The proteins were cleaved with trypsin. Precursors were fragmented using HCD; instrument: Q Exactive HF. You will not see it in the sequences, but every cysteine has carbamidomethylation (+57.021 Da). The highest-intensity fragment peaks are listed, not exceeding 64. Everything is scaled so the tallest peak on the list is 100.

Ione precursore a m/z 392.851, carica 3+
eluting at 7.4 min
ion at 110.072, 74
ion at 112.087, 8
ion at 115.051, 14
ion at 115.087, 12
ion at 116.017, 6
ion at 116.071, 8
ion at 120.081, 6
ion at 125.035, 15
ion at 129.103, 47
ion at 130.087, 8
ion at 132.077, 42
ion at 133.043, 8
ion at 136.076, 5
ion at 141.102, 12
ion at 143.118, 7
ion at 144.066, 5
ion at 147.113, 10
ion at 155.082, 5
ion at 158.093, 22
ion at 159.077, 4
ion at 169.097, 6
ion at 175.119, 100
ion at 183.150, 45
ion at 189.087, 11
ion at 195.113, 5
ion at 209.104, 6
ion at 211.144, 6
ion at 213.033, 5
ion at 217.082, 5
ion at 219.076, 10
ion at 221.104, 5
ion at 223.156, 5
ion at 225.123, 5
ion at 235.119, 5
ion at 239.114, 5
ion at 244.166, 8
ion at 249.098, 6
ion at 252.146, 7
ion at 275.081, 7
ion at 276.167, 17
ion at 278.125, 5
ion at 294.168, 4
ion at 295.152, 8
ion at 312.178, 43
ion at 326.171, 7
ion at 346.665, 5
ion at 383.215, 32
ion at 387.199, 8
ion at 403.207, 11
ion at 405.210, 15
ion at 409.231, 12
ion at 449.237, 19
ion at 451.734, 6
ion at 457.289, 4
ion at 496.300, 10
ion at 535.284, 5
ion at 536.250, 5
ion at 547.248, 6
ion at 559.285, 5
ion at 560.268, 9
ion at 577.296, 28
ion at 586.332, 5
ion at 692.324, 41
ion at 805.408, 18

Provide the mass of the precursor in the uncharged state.
It comes to 1175.531 Da, via (m/z − 1.00728) × 3.

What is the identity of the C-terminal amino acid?
Arginine [R].

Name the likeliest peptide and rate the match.
NCPIDQHHR, confident

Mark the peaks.
- y1, 175.119
- immonium H, 110.072
- internal PI-CO, 183.150
- y2, 312.178
- y5, 692.324
- y4, 577.296
- y1-NH3, 158.093
- y3, 449.237
- y6, 805.408
- y6(2+), 403.207
- y4-NH3, 560.268
- immonium R-NH3, 112.087
- immonium C(cam), 133.043
- y2-NH3, 295.152
- internal PID, 326.171
- b2, 275.081
- y7(2+), 451.734
- internal PI, 211.144
- y5(2+), 346.665
- y4-H2O, 559.285
- y3(2+), 225.123
- y2-H2O, 294.168

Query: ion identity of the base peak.
The peak at m/z 175.119 is assigned to y1, which represents the last residue (R), charge 1+.

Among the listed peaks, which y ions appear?
y1, y2, y3, y4, y5, y6 and y7.

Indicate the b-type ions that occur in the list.
b2.

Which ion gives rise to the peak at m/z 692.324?
mz=692.324; ion=y5; description=the last 5 residues (DQHHR), charge 1+